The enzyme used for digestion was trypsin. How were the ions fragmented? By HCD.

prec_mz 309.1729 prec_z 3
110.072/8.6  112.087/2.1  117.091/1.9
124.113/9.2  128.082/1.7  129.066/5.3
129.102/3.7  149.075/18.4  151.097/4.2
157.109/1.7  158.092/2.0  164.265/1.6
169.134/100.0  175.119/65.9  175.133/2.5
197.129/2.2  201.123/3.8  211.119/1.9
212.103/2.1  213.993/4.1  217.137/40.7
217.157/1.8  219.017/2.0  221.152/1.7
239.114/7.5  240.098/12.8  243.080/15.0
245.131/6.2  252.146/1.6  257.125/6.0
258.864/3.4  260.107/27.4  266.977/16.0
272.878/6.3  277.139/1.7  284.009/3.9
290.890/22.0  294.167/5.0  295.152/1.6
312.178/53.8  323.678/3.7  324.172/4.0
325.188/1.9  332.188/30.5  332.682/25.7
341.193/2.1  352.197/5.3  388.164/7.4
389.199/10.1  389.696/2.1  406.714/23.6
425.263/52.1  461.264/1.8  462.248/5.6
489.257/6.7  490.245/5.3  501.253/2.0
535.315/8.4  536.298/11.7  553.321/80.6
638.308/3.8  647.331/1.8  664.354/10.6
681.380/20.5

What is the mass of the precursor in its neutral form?
Applying (m/z − 1.00728) × 3 yields 924.497 Da.

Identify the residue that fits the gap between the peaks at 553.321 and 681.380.
The distance between the peaks is 128.059, which fits the residue mass of glutamine (Q), 128.059.

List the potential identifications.
LMQQLHR, confident

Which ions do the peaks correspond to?
175.119 y1; 312.178 y2; 425.263 y3; 553.321 y4; 681.380 y5; 341.193 y5^2; 406.714 y6^2; 245.131 b2; 501.253 b4; 157.109 y1-H2O; 158.092 y1-NH3; 294.167 y2-H2O; 295.152 y2-NH3; 536.298 y4-NH3; 664.354 y5-NH3; 332.682 y5-NH3^2; 217.137 a2; 257.125 int. QQ; 260.107 int. MQ; 388.164 int. MQQ; 110.072 immonium H; 112.087 immonium R-NH3

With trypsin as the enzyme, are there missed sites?
Missed cleavages: none.

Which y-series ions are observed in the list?
y1, y2, y3, y4, y5 and y6.

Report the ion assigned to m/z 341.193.
The ion at m/z 341.193 is y5^2, corresponding to the last 5 residues (QQLHR), charge 2+.